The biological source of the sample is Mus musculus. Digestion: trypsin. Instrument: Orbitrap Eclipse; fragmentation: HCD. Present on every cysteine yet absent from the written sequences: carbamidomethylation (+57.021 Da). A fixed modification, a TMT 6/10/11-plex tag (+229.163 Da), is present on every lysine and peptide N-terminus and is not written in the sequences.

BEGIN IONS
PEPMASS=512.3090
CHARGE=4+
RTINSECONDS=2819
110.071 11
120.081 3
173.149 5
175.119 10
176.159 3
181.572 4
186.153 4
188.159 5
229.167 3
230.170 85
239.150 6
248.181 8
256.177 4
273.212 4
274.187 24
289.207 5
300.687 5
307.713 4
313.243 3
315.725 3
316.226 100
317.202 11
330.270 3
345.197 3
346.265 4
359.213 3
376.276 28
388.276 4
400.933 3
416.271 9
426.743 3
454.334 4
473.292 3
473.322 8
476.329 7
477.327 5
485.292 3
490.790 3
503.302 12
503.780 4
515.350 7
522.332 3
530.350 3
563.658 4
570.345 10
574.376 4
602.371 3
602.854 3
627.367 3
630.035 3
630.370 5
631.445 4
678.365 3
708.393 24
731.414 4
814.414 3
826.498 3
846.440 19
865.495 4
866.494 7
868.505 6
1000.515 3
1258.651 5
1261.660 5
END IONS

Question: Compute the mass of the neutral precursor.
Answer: 2045.207 Da; that is (m/z − 1.00728) times 4.

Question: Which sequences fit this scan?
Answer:
* SVSVEDKPDVRK (almost certain, 99%)

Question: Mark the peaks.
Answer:
  230.170 whole tag
  256.177 int VR
  289.207 a1
  307.713 y3-NH3++
  316.226 y3++
  317.202 b1
  376.276 y1
  388.276 a2
  400.933 y6+++
  416.271 b2
  473.292 int DK
  485.292 b3-H2O
  503.302 b3
  515.350 y2-NH3
  570.345 int DKP
  574.376 a4
  602.371 b4
  631.445 y3
  708.393 b9++
  731.414 b5
  826.498 y5-NH3
  846.440 b6

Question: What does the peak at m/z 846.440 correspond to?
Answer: m/z 846.440 = b6; the first 6 residues (SVSVED), charge 1+.

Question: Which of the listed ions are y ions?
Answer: y1, y3 and y6.